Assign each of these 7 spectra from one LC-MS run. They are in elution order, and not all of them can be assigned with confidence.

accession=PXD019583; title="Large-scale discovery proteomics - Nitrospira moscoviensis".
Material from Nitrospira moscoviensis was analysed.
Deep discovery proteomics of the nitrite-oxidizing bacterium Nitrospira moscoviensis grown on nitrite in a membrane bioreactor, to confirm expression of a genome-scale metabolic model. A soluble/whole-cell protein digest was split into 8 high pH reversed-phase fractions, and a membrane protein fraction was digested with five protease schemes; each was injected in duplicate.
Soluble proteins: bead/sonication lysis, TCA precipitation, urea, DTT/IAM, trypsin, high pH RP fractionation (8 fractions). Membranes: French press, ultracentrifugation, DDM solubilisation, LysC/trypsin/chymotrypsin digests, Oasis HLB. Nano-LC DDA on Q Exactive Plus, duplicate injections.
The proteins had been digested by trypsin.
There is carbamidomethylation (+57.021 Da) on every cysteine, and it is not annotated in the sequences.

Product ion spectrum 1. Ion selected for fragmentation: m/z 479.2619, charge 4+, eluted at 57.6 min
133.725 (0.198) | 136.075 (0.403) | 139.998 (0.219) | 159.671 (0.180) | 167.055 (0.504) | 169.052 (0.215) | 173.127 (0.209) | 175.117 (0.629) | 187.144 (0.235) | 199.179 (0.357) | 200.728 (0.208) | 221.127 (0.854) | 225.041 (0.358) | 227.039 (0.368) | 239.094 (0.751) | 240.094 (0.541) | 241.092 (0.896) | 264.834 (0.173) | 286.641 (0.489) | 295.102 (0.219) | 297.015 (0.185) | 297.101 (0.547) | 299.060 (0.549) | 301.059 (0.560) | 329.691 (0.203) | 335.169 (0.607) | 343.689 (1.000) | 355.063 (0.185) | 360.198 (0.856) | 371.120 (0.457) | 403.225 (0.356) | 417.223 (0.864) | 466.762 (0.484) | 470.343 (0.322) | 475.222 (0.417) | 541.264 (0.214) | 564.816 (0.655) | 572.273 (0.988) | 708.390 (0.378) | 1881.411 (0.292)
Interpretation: HALLNHFVITVPPDAGGR
ID confidence: 0.90
Assignments:
133.725 (0.198) [?] | 136.075 (0.403) [?] | 139.998 (0.219) [?] | 159.671 (0.180) [?] | 167.055 (0.504) [?] | 169.052 (0.215) [?] | 173.127 (0.209) [?] | 175.117 (0.629) [y1] | 187.144 (0.235) [?] | 199.179 (0.357) [?] | 200.728 (0.208) [?] | 221.127 (0.854) [?] | 225.041 (0.358) [?] | 227.039 (0.368) [?] | 239.094 (0.751) [?] | 240.094 (0.541) [?] | 241.092 (0.896) [?] | 264.834 (0.173) [?] | 286.641 (0.489) [y6++] | 295.102 (0.219) [?] | 297.015 (0.185) [?] | 297.101 (0.547) [?] | 299.060 (0.549) [?] | 301.059 (0.560) [?] | 329.691 (0.203) [?] | 335.169 (0.607) [y7++] | 343.689 (1.000) [b6++] | 355.063 (0.185) [?] | 360.198 (0.856) [y4] | 371.120 (0.457) [?] | 403.225 (0.356) [?] | 417.223 (0.864) [b7++] | 466.762 (0.484) [b8++] | 470.343 (0.322) [?] | 475.222 (0.417) [y5] | 541.264 (0.214) [?] | 564.816 (0.655) [b10-H2O++] | 572.273 (0.988) [y6] | 708.390 (0.378) [?] | 1881.411 (0.292) [?]

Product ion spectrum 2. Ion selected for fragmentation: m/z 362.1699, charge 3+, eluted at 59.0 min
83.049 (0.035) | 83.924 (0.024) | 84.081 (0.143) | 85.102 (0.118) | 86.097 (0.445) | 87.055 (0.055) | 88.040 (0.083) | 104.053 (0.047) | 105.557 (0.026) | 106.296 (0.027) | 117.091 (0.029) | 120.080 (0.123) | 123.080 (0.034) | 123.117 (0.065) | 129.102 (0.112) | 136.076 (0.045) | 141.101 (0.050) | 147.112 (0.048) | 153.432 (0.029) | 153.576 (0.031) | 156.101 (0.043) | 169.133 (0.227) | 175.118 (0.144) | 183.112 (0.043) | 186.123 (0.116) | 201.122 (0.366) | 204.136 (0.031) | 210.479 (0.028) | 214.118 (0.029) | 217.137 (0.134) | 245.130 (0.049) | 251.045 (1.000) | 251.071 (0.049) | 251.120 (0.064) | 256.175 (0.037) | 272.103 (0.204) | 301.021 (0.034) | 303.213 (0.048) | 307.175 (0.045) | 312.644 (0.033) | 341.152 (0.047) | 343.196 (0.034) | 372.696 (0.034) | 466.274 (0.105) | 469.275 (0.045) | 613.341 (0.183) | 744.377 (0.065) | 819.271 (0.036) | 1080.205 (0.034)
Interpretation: ISEM[Oxidation]FQDAK
ID confidence: 0.75
Assignments:
83.049 (0.035) [?] | 83.924 (0.024) [?] | 84.081 (0.143) [immonium K-NH3] | 85.102 (0.118) [?] | 86.097 (0.445) [immonium L/I] | 87.055 (0.055) [?] | 88.040 (0.083) [immonium D] | 104.053 (0.047) [immonium M] | 105.557 (0.026) [?] | 106.296 (0.027) [?] | 117.091 (0.029) [?] | 120.080 (0.123) [immonium F] | 123.080 (0.034) [?] | 123.117 (0.065) [?] | 129.102 (0.112) [y1-H2O] | 136.076 (0.045) [?] | 141.101 (0.050) [?] | 147.112 (0.048) [y1] | 153.432 (0.029) [?] | 153.576 (0.031) [?] | 156.101 (0.043) [?] | 169.133 (0.227) [?] | 175.118 (0.144) [?] | 183.112 (0.043) [b2-H2O] | 186.123 (0.116) [?] | 201.122 (0.366) [b2] | 204.136 (0.031) [?] | 210.479 (0.028) [?] | 214.118 (0.029) [?] | 217.137 (0.134) [?] | 245.130 (0.049) [?] | 251.045 (1.000) [?] | 251.071 (0.049) [?] | 251.120 (0.064) [?] | 256.175 (0.037) [?] | 272.103 (0.204) [?] | 301.021 (0.034) [?] | 303.213 (0.048) [?] | 307.175 (0.045) [?] | 312.644 (0.033) [?] | 341.152 (0.047) [?] | 343.196 (0.034) [?] | 372.696 (0.034) [?] | 466.274 (0.105) [?] | 469.275 (0.045) [?] | 613.341 (0.183) [?] | 744.377 (0.065) [?] | 819.271 (0.036) [?] | 1080.205 (0.034) [?]

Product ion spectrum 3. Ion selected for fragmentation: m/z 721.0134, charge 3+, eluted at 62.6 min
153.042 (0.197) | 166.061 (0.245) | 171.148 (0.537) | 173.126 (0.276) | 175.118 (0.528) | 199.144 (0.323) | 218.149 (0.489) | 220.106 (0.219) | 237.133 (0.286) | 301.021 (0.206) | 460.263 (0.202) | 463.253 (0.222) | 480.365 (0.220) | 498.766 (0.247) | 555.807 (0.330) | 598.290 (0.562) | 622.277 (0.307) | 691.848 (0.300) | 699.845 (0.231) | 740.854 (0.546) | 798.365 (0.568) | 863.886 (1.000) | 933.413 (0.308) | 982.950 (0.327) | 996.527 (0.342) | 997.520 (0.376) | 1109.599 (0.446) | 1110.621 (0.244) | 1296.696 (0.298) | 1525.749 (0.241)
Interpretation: VVVHMDGLDEYLQSDRER
ID confidence: 0.90
Assignments:
153.042 (0.197) [?] | 166.061 (0.245) [?] | 171.148 (0.537) [a2] | 173.126 (0.276) [?] | 175.118 (0.528) [y1] | 199.144 (0.323) [b2] | 218.149 (0.489) [?] | 220.106 (0.219) [?] | 237.133 (0.286) [internal VH] | 301.021 (0.206) [?] | 460.263 (0.202) [y3] | 463.253 (0.222) [?] | 480.365 (0.220) [?] | 498.766 (0.247) [?] | 555.807 (0.330) [?] | 598.290 (0.562) [y9++] | 622.277 (0.307) [?] | 691.848 (0.300) [?] | 699.845 (0.231) [?] | 740.854 (0.546) [y12++] | 798.365 (0.568) [y13++] | 863.886 (1.000) [y14++] | 933.413 (0.308) [?] | 982.950 (0.327) [?] | 996.527 (0.342) [?] | 997.520 (0.376) [?] | 1109.599 (0.446) [?] | 1110.621 (0.244) [?] | 1296.696 (0.298) [?] | 1525.749 (0.241) [?]

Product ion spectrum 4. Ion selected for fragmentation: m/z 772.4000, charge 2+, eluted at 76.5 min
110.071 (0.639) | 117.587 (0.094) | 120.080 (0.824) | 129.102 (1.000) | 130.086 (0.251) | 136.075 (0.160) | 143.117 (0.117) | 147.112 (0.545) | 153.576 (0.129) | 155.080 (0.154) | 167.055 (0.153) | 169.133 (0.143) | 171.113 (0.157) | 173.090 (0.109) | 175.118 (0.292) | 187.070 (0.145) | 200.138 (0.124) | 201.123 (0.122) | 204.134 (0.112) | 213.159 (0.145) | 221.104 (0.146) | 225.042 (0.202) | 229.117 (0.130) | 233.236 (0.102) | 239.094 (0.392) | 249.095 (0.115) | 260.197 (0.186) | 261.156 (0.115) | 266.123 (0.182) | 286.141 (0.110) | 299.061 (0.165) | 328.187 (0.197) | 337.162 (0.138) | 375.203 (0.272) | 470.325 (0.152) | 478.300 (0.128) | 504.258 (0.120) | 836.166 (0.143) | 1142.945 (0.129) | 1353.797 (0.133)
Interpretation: KAESFGPMAFAFIK
ID confidence: 0.90
Assignments:
110.071 (0.639) [?] | 117.587 (0.094) [?] | 120.080 (0.824) [immonium F] | 129.102 (1.000) [y1-H2O] | 130.086 (0.251) [y1-NH3] | 136.075 (0.160) [?] | 143.117 (0.117) [?] | 147.112 (0.545) [y1] | 153.576 (0.129) [?] | 155.080 (0.154) [?] | 167.055 (0.153) [?] | 169.133 (0.143) [?] | 171.113 (0.157) [?] | 173.090 (0.109) [?] | 175.118 (0.292) [?] | 187.070 (0.145) [?] | 200.138 (0.124) [b2] | 201.123 (0.122) [?] | 204.134 (0.112) [?] | 213.159 (0.145) [?] | 221.104 (0.146) [?] | 225.042 (0.202) [?] | 229.117 (0.130) [?] | 233.236 (0.102) [?] | 239.094 (0.392) [?] | 249.095 (0.115) [?] | 260.197 (0.186) [y2] | 261.156 (0.115) [?] | 266.123 (0.182) [?] | 286.141 (0.110) [?] | 299.061 (0.165) [?] | 328.187 (0.197) [?] | 337.162 (0.138) [?] | 375.203 (0.272) [?] | 470.325 (0.152) [?] | 478.300 (0.128) [y4] | 504.258 (0.120) [?] | 836.166 (0.143) [?] | 1142.945 (0.129) [?] | 1353.797 (0.133) [?]

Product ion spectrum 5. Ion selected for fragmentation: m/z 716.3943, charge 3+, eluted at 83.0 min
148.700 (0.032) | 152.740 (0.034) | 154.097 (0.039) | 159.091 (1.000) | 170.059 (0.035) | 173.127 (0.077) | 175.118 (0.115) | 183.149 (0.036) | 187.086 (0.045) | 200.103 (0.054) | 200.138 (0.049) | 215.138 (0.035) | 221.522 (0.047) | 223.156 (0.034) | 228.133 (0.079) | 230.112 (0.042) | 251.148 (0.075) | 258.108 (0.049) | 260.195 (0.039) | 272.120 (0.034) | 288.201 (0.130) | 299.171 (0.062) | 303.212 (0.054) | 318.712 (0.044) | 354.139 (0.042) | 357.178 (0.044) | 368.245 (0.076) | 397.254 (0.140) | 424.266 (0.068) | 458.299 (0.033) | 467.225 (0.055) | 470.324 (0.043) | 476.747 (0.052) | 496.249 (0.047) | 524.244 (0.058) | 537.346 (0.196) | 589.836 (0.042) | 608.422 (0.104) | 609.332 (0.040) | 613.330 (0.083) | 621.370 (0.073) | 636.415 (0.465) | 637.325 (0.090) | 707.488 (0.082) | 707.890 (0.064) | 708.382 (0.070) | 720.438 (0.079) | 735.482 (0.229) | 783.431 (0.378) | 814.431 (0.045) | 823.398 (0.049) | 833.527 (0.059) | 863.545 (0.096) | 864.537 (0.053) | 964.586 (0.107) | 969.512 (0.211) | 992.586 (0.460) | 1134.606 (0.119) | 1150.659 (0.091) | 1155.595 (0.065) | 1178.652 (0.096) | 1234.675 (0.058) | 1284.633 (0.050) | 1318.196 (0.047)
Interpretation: RPAVIVVQEWWGLTDHIK
ID confidence: 0.99
Assignments:
148.700 (0.032) [?] | 152.740 (0.034) [?] | 154.097 (0.039) [b3-H2O++] | 159.091 (1.000) [immonium W] | 170.059 (0.035) [?] | 173.127 (0.077) [?] | 175.118 (0.115) [?] | 183.149 (0.036) [?] | 187.086 (0.045) [?] | 200.103 (0.054) [?] | 200.138 (0.049) [internal VQ-CO] | 215.138 (0.035) [internal LT] | 221.522 (0.047) [?] | 223.156 (0.034) [internal HI-CO] | 228.133 (0.079) [internal VQ] | 230.112 (0.042) [internal QE-CO] | 251.148 (0.075) [internal HI] | 258.108 (0.049) [internal QE] | 260.195 (0.039) [y2] | 272.120 (0.034) [?] | 288.201 (0.130) [?] | 299.171 (0.062) [?] | 303.212 (0.054) [?] | 318.712 (0.044) [b6++] | 354.139 (0.042) [internal TDH] | 357.178 (0.044) [internal VQE] | 368.245 (0.076) [b7++] | 397.254 (0.140) [y3] | 424.266 (0.068) [b4] | 458.299 (0.033) [?] | 467.225 (0.055) [internal LTDH] | 470.324 (0.043) [?] | 476.747 (0.052) [y8-NH3++] | 496.249 (0.047) [?] | 524.244 (0.058) [?] | 537.346 (0.196) [b5] | 589.836 (0.042) [b10++] | 608.422 (0.104) [a6] | 609.332 (0.040) [?] | 613.330 (0.083) [y5] | 621.370 (0.073) [?] | 636.415 (0.465) [b6] | 637.325 (0.090) [?] | 707.488 (0.082) [a7] | 707.890 (0.064) [?] | 708.382 (0.070) [?] | 720.438 (0.079) [?] | 735.482 (0.229) [b7] | 783.431 (0.378) [y7] | 814.431 (0.045) [?] | 823.398 (0.049) [?] | 833.527 (0.059) [?] | 863.545 (0.096) [b8] | 864.537 (0.053) [?] | 964.586 (0.107) [a9] | 969.512 (0.211) [y8] | 992.586 (0.460) [b9] | 1134.606 (0.119) [?] | 1150.659 (0.091) [?] | 1155.595 (0.065) [y9] | 1178.652 (0.096) [b10] | 1234.675 (0.058) [?] | 1284.633 (0.050) [y10] | 1318.196 (0.047) [?]

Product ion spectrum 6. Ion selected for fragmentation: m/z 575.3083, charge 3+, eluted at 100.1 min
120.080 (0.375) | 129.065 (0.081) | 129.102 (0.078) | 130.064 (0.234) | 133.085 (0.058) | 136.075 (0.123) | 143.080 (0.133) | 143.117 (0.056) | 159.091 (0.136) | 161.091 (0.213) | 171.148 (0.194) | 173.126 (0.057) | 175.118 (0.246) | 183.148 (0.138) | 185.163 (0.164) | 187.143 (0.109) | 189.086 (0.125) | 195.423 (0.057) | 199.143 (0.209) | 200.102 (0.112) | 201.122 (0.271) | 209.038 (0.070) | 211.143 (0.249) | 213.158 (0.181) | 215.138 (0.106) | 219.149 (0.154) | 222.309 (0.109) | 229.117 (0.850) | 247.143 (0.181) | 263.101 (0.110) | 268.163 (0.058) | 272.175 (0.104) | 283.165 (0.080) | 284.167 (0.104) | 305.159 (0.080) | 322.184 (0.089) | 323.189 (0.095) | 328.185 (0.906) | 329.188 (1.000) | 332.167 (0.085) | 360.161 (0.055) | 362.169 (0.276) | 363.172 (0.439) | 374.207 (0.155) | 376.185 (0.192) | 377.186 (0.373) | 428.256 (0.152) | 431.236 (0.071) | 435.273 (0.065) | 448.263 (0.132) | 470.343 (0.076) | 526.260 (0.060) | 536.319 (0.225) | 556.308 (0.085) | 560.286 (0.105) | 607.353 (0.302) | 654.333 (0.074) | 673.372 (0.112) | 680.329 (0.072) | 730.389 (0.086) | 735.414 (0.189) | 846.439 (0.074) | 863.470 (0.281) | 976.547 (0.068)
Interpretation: STPLYWLGAQATLFR
ID confidence: 0.99
Assignments:
120.080 (0.375) [immonium F] | 129.065 (0.081) [?] | 129.102 (0.078) [?] | 130.064 (0.234) [?] | 133.085 (0.058) [?] | 136.075 (0.123) [immonium Y] | 143.080 (0.133) [?] | 143.117 (0.056) [?] | 159.091 (0.136) [immonium W] | 161.091 (0.213) [a2] | 171.148 (0.194) [?] | 173.126 (0.057) [?] | 175.118 (0.246) [y1] | 183.148 (0.138) [?] | 185.163 (0.164) [?] | 187.143 (0.109) [?] | 189.086 (0.125) [b2] | 195.423 (0.057) [?] | 199.143 (0.209) [?] | 200.102 (0.112) [?] | 201.122 (0.271) [?] | 209.038 (0.070) [?] | 211.143 (0.249) [?] | 213.158 (0.181) [?] | 215.138 (0.106) [?] | 219.149 (0.154) [?] | 222.309 (0.109) [?] | 229.117 (0.850) [?] | 247.143 (0.181) [?] | 263.101 (0.110) [?] | 268.163 (0.058) [?] | 272.175 (0.104) [?] | 283.165 (0.080) [?] | 284.167 (0.104) [?] | 305.159 (0.080) [y2-NH3] | 322.184 (0.089) [y2] | 323.189 (0.095) [?] | 328.185 (0.906) [?] | 329.188 (1.000) [?] | 332.167 (0.085) [?] | 360.161 (0.055) [?] | 362.169 (0.276) [?] | 363.172 (0.439) [?] | 374.207 (0.155) [internal PLY] | 376.185 (0.192) [?] | 377.186 (0.373) [?] | 428.256 (0.152) [?] | 431.236 (0.071) [?] | 435.273 (0.065) [y3] | 448.263 (0.132) [?] | 470.343 (0.076) [?] | 526.260 (0.060) [?] | 536.319 (0.225) [y4] | 556.308 (0.085) [?] | 560.286 (0.105) [internal PLYW] | 607.353 (0.302) [y5] | 654.333 (0.074) [?] | 673.372 (0.112) [internal PLYWL] | 680.329 (0.072) [?] | 730.389 (0.086) [internal PLYWLG] | 735.414 (0.189) [y6] | 846.439 (0.074) [y8-NH3] | 863.470 (0.281) [y8] | 976.547 (0.068) [y9]

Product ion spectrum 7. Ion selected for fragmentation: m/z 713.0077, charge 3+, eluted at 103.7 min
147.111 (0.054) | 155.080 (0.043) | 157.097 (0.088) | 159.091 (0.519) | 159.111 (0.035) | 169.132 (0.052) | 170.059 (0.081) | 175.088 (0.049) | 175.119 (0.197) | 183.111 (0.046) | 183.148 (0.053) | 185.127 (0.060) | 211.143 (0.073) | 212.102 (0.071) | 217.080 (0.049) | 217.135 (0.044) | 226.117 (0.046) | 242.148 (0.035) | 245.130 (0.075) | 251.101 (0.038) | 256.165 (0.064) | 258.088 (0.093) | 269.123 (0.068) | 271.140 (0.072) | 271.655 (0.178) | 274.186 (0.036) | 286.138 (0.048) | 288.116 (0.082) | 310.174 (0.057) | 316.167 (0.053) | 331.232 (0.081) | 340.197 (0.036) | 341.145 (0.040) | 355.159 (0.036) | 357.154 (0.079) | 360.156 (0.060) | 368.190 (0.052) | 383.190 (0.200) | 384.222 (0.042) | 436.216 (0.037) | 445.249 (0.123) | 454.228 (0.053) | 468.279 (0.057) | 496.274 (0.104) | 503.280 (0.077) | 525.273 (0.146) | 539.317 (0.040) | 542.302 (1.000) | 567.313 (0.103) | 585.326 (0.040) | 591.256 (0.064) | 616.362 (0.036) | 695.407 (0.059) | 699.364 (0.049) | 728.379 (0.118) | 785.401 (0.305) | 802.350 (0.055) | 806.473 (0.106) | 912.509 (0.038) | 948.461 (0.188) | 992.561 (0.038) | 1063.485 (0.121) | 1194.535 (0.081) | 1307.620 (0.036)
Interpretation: GVSEAALAMLMDYGWPGNVR
ID confidence: 0.99
Assignments:
147.111 (0.054) [?] | 155.080 (0.043) [internal PG] | 157.097 (0.088) [b2] | 159.091 (0.519) [immonium W] | 159.111 (0.035) [?] | 169.132 (0.052) [?] | 170.059 (0.081) [?] | 175.088 (0.049) [?] | 175.119 (0.197) [y1] | 183.111 (0.046) [?] | 183.148 (0.053) [?] | 185.127 (0.060) [internal AL] | 211.143 (0.073) [?] | 212.102 (0.071) [?] | 217.080 (0.049) [internal SE] | 217.135 (0.044) [internal ML-CO] | 226.117 (0.046) [b3-H2O] | 242.148 (0.035) [?] | 245.130 (0.075) [internal ML] | 251.101 (0.038) [?] | 256.165 (0.064) [internal AAL] | 258.088 (0.093) [?] | 269.123 (0.068) [internal PGN] | 271.140 (0.072) [internal GNV] | 271.655 (0.178) [y5++] | 274.186 (0.036) [y2] | 286.138 (0.048) [?] | 288.116 (0.082) [internal SEA] | 310.174 (0.057) [?] | 316.167 (0.053) [internal LAM] | 331.232 (0.081) [?] | 340.197 (0.036) [?] | 341.145 (0.040) [?] | 355.159 (0.036) [b4-H2O] | 357.154 (0.079) [?] | 360.156 (0.060) [internal LMD] | 368.190 (0.052) [internal PGNV] | 383.190 (0.200) [?] | 384.222 (0.042) [?] | 436.216 (0.037) [?] | 445.249 (0.123) [y4] | 454.228 (0.053) [?] | 468.279 (0.057) [?] | 496.274 (0.104) [?] | 503.280 (0.077) [?] | 525.273 (0.146) [y5-NH3] | 539.317 (0.040) [?] | 542.302 (1.000) [y5] | 567.313 (0.103) [?] | 585.326 (0.040) [?] | 591.256 (0.064) [?] | 616.362 (0.036) [?] | 695.407 (0.059) [?] | 699.364 (0.049) [b8] | 728.379 (0.118) [y6] | 785.401 (0.305) [y7] | 802.350 (0.055) [?] | 806.473 (0.106) [?] | 912.509 (0.038) [?] | 948.461 (0.188) [y8] | 992.561 (0.038) [?] | 1063.485 (0.121) [y9] | 1194.535 (0.081) [y10] | 1307.620 (0.036) [y11]